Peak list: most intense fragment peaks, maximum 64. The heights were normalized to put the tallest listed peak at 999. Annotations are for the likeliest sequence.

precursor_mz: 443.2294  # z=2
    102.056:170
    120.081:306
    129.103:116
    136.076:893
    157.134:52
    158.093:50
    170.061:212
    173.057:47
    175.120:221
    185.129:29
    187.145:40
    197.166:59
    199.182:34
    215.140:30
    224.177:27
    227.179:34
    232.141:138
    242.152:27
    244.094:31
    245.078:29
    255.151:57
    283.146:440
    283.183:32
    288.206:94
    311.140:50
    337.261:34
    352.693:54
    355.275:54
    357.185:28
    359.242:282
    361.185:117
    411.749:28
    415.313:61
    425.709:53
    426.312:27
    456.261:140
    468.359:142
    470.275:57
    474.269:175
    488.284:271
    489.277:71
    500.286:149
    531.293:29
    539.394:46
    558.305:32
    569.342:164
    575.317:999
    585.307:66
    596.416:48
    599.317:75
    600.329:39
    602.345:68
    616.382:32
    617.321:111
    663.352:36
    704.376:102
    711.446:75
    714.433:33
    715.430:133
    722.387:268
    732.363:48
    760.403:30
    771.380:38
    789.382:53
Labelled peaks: y1 175.120 | y2 232.141 | y3 361.185 | y4 474.269 | y5 575.317 | y6 722.387 | b2 311.140 | y1-NH3 158.093 | y4-H2O 456.261 | y6-H2O 704.376 | y6-H2O 2+ 352.693 | a2 283.146 | int TL-CO 187.145 | int TL 215.140 | imm(E) 102.056 | imm(F) 120.081 | imm(Y) 136.076
Peptide call: YFTLEGR
Conf.: very high
PTMs: none
Explained intensity: 56%
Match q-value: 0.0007
Precursor neutral mass: 884.444 Da
Order not shown by the fragments: none
Apparently also in the isolation window: KLLLAGDEEALR/3 at m/z 443.26, with y2 288.206 | y3 359.242 | b4 468.359 | y4 488.284 | b5 539.394 | b6 596.416 | b7 711.446 | y7 789.382

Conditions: The sample: material: cells; genotype: wild type; treatment: electron donor: methanol; dose: 20 mM; medium: sulfate basal medium with cobalt and vitamin B12; time: mid-exponential phase. Proteins were proteolysed with trypsin. Fragment spectra were generated by HCD and measured on Orbitrap Exploris 480.